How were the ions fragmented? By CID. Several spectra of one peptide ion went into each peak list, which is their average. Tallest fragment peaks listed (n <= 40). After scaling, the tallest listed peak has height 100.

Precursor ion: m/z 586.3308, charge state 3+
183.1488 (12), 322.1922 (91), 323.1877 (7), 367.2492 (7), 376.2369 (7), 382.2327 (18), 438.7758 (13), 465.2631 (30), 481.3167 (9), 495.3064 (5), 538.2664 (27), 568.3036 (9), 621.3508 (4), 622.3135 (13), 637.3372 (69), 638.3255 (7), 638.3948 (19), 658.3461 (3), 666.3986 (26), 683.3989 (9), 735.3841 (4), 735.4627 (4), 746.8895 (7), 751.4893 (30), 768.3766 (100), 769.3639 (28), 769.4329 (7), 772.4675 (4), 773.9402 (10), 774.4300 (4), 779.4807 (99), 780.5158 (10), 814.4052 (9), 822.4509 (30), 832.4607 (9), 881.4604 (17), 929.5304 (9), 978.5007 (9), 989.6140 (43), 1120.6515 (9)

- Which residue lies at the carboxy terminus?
  It is arginine (R).

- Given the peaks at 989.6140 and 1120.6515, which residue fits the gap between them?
  The two peaks differ by 131.0375; this matches methionine (M), residue mass 131.0405.

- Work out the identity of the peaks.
  - 322.1922: y2 +FR
- 538.2664: y4 +TD
- 637.3372: y5 +V
- 768.3766: y6 +M
- 881.4604: y7 +L
- 978.5007: y8 +P
- 773.9402: y13^2
- 822.4509: y14^2 +P
- 666.3986: b6
- 779.4807: b7 +L
- 438.7758: b8^2 +P
- 989.6140: b9 +L
- 495.3064: b9^2
- 1120.6515: b10 +M
- 183.1488: a2
- 638.3948: a6
- 751.4893: a7
- 367.2492: int. PLR
- 774.4300: y13^2+i

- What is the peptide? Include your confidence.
  IPLREGLPLMVTDFR
Estimated confidence: confident

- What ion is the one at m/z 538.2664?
  The signal at m/z 538.2664 corresponds to y4, namely the last 4 residues (TDFR), charge 1+.

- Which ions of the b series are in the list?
  b6, b7, b8, b9 and b10.